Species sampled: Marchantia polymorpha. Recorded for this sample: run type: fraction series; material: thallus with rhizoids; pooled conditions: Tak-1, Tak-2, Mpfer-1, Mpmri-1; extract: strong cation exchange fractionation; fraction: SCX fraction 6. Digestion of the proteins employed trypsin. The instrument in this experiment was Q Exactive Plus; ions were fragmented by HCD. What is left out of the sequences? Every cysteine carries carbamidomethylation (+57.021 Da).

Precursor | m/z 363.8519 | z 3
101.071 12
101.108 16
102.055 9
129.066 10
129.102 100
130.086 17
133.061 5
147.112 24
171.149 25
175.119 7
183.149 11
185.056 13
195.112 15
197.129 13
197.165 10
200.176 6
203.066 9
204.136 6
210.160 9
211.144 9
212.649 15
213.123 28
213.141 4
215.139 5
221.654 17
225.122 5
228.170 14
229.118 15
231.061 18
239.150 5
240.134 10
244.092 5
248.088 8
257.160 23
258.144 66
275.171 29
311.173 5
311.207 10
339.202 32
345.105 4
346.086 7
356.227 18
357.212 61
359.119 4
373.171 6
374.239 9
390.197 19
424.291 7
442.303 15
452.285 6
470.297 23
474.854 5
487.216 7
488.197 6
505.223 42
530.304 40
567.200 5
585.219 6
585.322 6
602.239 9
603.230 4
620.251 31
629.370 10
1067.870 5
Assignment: KVEIDDDQK
Est. probability: 99%
Runners-up: n/a
Molecular formula: C45H76N12O19 | Theoretical neutral mass: 1088.5350 Da | Mass error: -1.0 ppm | Explained intensity: 66% | Bonds covered: 7 of 8 | Neutral mass: 1088.534 Da | Order not shown by the fragments: K1-V2
Identified fragments:
mz,ion
101.071,imm Q
101.108,a(1)
102.055,imm E
129.102,y(1)-H2O
130.086,y(1)-NH3
147.112,y(1)
200.176,a(2)
203.066,internal DD-CO
210.160,b(2)-H2O
211.144,b(2)-NH3
228.170,b(2)
229.118,internal VE
231.061,internal DD
244.092,internal DQ
257.160,y(2)-H2O
258.144,y(2)-NH3
275.171,y(2)
339.202,b(3)-H2O
346.086,internal DDD
357.212,b(3)
359.119,internal DDQ
373.171,y(3)-NH3
390.197,y(3)
442.303,a(4)
452.285,b(4)-H2O
470.297,b(4)
487.216,y(4)-H2O
488.197,y(4)-NH3
505.223,y(4)
585.322,b(5)
602.239,y(5)-H2O
603.230,y(5)-NH3
620.251,y(5)